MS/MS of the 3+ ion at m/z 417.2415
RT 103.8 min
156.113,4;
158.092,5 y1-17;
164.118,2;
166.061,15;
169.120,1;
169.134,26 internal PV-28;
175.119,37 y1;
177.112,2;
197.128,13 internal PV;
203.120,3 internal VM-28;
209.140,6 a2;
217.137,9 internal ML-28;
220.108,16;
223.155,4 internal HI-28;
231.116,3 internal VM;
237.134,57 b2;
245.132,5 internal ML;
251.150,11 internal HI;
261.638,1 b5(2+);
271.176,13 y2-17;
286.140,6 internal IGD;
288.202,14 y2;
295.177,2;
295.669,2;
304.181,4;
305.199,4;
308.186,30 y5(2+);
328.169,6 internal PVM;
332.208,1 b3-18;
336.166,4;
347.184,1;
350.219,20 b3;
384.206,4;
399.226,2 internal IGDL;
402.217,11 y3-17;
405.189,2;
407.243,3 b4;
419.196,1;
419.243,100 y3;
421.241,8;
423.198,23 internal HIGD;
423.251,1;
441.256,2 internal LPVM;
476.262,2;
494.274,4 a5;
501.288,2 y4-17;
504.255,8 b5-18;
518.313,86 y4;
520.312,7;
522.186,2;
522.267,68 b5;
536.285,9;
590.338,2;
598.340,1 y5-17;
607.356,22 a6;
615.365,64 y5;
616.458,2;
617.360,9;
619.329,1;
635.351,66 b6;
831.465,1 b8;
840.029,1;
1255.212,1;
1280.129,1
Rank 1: VHIGDLPVMLR
Match confidence: confident
Modified residues: none
Error: +1.1 ppm
Intensity explained: 87%
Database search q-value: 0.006
Precursor neutral mass: 1248.703 Da
Cleavage: one end was not made by the enzyme
Order taken from the database: V1-H2

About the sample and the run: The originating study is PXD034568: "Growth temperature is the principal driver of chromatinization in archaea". The sample: organism: Methanomassiliicoccus luminyensis; strain: DSM 25720; material: cells; extract: whole cell extract; time: 10 days growth. Enzyme: trypsin. Tandem mass spectra were obtained on Q Exactive by means of HCD fragmentation.